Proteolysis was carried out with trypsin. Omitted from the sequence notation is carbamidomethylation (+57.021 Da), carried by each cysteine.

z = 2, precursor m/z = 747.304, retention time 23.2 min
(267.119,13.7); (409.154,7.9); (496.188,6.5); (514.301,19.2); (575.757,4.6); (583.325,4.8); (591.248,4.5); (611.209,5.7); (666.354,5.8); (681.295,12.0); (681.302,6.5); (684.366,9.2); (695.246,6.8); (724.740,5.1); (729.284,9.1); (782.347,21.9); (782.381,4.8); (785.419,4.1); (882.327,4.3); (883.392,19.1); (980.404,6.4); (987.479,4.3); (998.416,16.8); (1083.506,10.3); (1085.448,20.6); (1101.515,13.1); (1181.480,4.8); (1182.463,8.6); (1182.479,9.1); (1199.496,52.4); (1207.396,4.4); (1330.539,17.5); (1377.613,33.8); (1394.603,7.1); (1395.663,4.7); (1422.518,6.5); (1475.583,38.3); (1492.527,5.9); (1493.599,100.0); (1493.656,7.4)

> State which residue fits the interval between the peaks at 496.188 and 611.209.
Observed difference: 115.021. Matching residue: aspartate (D). Residue mass: 115.027.

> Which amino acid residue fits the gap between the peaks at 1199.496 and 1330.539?
With a residue mass of 131.040, methionine (M) matches the gap of 131.043.

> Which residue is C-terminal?
Arginine, symbol R.

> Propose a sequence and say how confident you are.
YMNSDTTS(ph)PELR
Estimated confidence: 99%
Not ruled out: n/a

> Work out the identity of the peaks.
514.301 → y4
681.295 → y5 +S(ph)
782.347 → y6 +T
883.392 → y7 +T
998.416 → y8 +D
1085.448 → y9 +S
1199.496 → y10 +N
1330.539 → y11 +M
409.154 → b3 +YMN
496.188 → b4 +S
611.209 → b5 +D
583.325 → y5-H3PO4
684.366 → y6-H3PO4
785.419 → y7-H3PO4
980.404 → y8-H2O
987.479 → y9-H3PO4
1101.515 → y10-H3PO4
1181.480 → y10-H2O
1182.463 → y10-NH3
591.248 → y10-H2O^2
695.246 → b6-NH3
882.327 → b8-H3PO4
267.119 → a2
1493.599 → p

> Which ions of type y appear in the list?
y4, y5, y6, y7, y8, y9, y10 and y11.

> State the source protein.
Paired amphipathic helix protein Sin3a (SIN3A, Q96ST3), residues 1105 to 1116.

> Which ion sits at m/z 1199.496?
m/z 1199.496 is assigned as y10, that is, the last 10 residues (NSDTTSPELR), charge 1+.